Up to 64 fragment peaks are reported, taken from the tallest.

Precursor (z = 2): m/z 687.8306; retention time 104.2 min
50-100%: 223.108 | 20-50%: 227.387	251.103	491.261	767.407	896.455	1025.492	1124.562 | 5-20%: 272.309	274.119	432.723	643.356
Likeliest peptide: SYVEEYISWAK - 0.99
Formula: C65H91N13O20; Explained intensity: 83%; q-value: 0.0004; From protein: peptidylprolyl isomerase (SPD_1367, A0A0H2ZLJ0); Measured neutral mass: 1373.647 Da; Residues whose order the peaks leave open: S1-Y2, Y6-I7, S8-K11
Fragment ions: 223.108 = a2, 251.103 = b2, 274.119 = internal-SW, 491.261 = y4, 767.407 = y6, 896.455 = y7, 1025.492 = y8, 1124.562 = y9

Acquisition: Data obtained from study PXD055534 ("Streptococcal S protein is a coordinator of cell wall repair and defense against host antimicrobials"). Sample origin: Streptococcus pneumoniae D39. Conditions of this sample: strain: D39; material: cell lysate; medium: C+Y medium; time: exponential phase (OD600 0.2); extract: GFP-Trap pull-down. Digestion protease: trypsin. Instrument = Orbitrap Exploris 480.